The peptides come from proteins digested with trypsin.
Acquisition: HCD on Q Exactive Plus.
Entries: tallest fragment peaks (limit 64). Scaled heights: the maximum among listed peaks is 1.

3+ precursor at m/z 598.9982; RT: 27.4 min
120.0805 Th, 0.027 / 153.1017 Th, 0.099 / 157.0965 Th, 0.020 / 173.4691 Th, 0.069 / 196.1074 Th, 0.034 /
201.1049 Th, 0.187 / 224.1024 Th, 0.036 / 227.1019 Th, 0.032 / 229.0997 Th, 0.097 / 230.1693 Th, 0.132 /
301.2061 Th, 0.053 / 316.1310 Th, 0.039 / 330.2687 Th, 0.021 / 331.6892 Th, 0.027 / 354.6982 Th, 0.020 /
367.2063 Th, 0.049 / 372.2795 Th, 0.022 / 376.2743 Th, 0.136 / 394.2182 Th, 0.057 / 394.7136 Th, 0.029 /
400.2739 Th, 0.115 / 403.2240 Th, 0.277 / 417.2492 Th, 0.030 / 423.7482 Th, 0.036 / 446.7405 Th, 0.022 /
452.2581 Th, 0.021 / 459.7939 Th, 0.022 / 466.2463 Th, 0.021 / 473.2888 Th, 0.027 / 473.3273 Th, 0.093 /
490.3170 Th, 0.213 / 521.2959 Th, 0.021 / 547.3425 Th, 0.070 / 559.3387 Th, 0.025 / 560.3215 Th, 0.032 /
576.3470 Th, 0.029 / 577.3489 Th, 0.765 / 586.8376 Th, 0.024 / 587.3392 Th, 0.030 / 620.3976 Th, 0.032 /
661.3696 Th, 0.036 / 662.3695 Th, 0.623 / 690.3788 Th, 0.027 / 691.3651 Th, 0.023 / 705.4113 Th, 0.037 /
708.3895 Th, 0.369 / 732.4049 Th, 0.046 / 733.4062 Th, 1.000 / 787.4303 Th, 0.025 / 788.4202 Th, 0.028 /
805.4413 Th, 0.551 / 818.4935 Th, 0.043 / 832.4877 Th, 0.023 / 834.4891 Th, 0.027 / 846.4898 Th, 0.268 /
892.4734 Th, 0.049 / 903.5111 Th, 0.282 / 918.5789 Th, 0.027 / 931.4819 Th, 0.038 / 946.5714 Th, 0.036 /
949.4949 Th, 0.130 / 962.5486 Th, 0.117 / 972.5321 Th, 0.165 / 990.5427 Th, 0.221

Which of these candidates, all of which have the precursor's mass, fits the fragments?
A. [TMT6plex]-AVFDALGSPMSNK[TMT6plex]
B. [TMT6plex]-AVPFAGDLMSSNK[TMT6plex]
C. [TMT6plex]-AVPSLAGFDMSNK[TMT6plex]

Answer: A, [TMT6plex]-AVFDALGSPMSNK[TMT6plex].

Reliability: 0.99
Assigned peaks:
- 120.08: imm. F
- 201.10: int. PM-CO
- 229.10: int. PM
- 230.17: intact tag
- 301.21: b1
- 316.13: int. SPM
- 354.70: y4^2+
- 372.28: a2
- 376.27: y1
- 394.22: y5-H2O^2+
- 394.71: y5-NH3^2+
- 400.27: b2
- 403.22: y5^2+
- 446.74: y6^2+
- 466.25: y7-H2O^2+
- 473.29: y2-NH3
- 490.32: y2
- 547.34: b3
- 559.34: y3-H2O
- 560.32: y3-NH3
- 577.35: y3
- 662.37: b4
- 690.38: y4-H2O
- 691.37: y4-NH3
- 705.41: a5
- 708.39: y4
- 733.41: b5
- 787.43: y5-H2O
- 788.42: y5-NH3
- 805.44: y5
- 818.49: a6
- 846.49: b6
- 892.47: y6
- 903.51: b7
- 931.48: y7-H2O
- 949.49: y7
- 962.55: a8
- 972.53: b8-H2O
- 990.54: b8